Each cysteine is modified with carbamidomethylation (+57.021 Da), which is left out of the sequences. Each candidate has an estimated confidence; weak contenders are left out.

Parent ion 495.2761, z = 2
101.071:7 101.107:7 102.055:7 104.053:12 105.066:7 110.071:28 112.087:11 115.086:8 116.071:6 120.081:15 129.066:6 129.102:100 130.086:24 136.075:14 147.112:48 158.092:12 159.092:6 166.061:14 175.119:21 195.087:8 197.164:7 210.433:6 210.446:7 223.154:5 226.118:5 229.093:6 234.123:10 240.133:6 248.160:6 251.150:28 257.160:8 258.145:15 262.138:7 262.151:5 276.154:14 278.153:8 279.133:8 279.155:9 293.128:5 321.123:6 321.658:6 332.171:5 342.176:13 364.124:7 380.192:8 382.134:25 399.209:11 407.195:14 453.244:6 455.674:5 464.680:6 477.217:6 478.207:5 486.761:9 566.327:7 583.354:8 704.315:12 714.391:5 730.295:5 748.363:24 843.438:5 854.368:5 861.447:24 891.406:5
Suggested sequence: KLNNIMEK
Certainty: 0.99
Other possibilities: none close
Calculated monoisotopic mass: 988.5376 Da | Mass error: +0.1 ppm | Matched intensity: 45% | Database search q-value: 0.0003 | Precursor neutral mass: 988.538 Da
Peaks accounted for:
ion	m/z
y1	147.11
y2	276.15
y3	407.20
y6	748.36
y7	861.45
b5	583.35
b6	714.39
b7	843.44
y1-H2O	129.10
y1-NH3	130.09
y2-H2O	258.15
b4-NH3	453.24
b5-NH3	566.33
a1	101.11
p-NH3++	486.76
internal LNN	342.18
imm E	102.06
imm M	104.05

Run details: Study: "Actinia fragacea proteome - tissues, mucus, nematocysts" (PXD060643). organism=Actinia fragacea. Recorded for this sample: material: nematocysts; extract: SDT buffer protein extract, trypsin digest. Enzyme used for proteolysis: trypsin. MS used: Q Exactive HF.